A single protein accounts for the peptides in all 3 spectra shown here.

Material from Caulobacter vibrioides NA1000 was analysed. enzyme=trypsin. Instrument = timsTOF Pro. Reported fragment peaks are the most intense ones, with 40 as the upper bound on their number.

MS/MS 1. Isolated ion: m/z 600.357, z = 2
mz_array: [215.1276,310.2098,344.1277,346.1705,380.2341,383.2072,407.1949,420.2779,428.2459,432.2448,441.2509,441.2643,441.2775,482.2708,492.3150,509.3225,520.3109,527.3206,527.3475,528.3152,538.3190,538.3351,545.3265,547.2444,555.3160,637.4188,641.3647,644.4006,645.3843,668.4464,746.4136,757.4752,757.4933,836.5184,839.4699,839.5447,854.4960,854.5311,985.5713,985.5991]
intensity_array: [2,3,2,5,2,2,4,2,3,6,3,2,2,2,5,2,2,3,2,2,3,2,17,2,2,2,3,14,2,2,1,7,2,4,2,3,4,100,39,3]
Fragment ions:
m/z 854.5311: y8
m/z 985.5713: y9
m/z 545.3265: y5
m/z 644.4006: y6
m/z 757.4752: y7
m/z 432.2448: y4
m/z 836.5184: y8-H2O
m/z 538.3190: PLVLD internal
m/z 441.2509: MPLV internal
m/z 310.2098: PLV internal
m/z 527.3206: y5-H2O
Peptide: TLMPLVLDLGK
Est. probability: 99%

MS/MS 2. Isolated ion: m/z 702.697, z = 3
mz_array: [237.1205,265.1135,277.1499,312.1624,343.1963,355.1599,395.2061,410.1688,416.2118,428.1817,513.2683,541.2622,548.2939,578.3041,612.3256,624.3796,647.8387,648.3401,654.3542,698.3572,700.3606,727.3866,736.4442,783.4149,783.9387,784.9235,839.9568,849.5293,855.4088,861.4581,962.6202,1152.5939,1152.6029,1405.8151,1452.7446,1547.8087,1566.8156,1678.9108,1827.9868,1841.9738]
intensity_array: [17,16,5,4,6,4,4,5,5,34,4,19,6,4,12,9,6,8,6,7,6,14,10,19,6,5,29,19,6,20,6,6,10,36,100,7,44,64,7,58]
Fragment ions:
m/z 1452.7446: y14
m/z 1678.9108: y16
m/z 1841.9738: y17
m/z 428.1817: b3
m/z 839.9568: y16^2
m/z 861.4581: y7
m/z 541.2622: b4
m/z 783.4149: y15^2
m/z 237.1205: a2
m/z 265.1135: b2
m/z 612.3256: y11^2
m/z 648.3401: y12^2 M+1
m/z 1547.8087: y15-H2O
m/z 698.3572: y13^2
m/z 1152.5939: y10
m/z 647.8387: y12^2
m/z 548.2939: y9^2
m/z 343.1963: IGTA internal
m/z 654.3542: b5
m/z 410.1688: b3-H2O
m/z 513.2683: a4
Peptide: TYYLIGTAAGPHPYPVMVR
Est. probability: 99%

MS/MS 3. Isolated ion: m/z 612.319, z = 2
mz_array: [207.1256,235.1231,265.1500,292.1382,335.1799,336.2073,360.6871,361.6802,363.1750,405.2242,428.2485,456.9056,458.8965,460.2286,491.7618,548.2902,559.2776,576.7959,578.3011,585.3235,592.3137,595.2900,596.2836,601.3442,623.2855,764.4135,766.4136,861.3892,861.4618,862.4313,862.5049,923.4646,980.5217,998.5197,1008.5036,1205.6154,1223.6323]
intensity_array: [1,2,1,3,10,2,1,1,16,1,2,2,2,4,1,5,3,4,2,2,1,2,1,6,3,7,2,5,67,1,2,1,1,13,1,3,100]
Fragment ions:
m/z 1223.6323: prec
m/z 861.4618: y7
m/z 363.1750: b4
m/z 998.5197: y8
m/z 335.1799: a4
m/z 764.4135: y6
m/z 601.3442: y5
m/z 548.2902: y9^2
m/z 576.7959: y10^2
m/z 460.2286: b5
m/z 292.1382: GPH internal
m/z 623.2855: b6
m/z 405.2242: y3
Peptide: AGPHPYPVMVR
Est. probability: 99%

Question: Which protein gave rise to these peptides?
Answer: Tryptophan synthase beta chain (trpB, P12290).

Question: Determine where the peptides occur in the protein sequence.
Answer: TLMPLVLDLGK (31-41), TYYLIGTAAGPHPYPVMVR (196-214), AGPHPYPVMVR (204-214).

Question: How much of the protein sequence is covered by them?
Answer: They account for 30 of the protein's 406 residues (7%).